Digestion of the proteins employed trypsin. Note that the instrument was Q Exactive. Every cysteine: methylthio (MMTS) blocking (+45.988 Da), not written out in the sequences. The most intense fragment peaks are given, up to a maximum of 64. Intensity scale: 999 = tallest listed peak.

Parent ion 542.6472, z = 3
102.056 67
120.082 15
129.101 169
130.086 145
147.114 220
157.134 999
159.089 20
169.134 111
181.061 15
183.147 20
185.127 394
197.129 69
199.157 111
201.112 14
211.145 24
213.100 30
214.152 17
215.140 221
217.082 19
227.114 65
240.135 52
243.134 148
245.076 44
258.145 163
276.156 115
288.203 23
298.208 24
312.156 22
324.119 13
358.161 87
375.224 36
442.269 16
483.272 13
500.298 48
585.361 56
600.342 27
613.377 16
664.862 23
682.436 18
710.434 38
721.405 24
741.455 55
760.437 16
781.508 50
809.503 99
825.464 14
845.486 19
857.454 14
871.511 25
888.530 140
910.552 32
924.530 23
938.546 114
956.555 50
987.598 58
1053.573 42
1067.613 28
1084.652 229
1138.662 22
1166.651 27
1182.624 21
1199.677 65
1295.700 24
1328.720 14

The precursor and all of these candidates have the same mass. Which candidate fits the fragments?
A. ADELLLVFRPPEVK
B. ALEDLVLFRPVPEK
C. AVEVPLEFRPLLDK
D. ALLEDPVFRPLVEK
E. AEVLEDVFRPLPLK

Option D. Tally of matched b and y ions: 3 for A, 5 for B, 5 for C, 14 for D and 2 for E.

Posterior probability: 0.99
Assigned peaks: 102.06 = Imm-E, 120.08 = Imm-F, 129.10 = y1-H2O+, 130.09 = y1-NH3+, 147.11 = y1+, 157.13 = a2+, 169.13 = internal PV-CO, 183.15 = internal PL-CO, 185.13 = b2+, 197.13 = internal PV, 211.15 = internal PL, 215.14 = internal LE-CO, 217.08 = internal ED-CO, 243.13 = internal LE, 245.08 = internal ED, 258.15 = y2-H2O+, 276.16 = y2+, 312.16 = internal DPV, 358.16 = internal LED, 375.22 = y3+, 500.30 = internal PVFR, 585.36 = y5+, 600.34 = y10++, 664.86 = y11++, 710.43 = internal PVFRPL, 721.41 = y12++, 741.46 = y6+, 871.51 = y7-NH3+, 888.53 = y7+, 987.60 = y8+, 1084.65 = y9+, 1199.68 = y10+, 1328.72 = y11+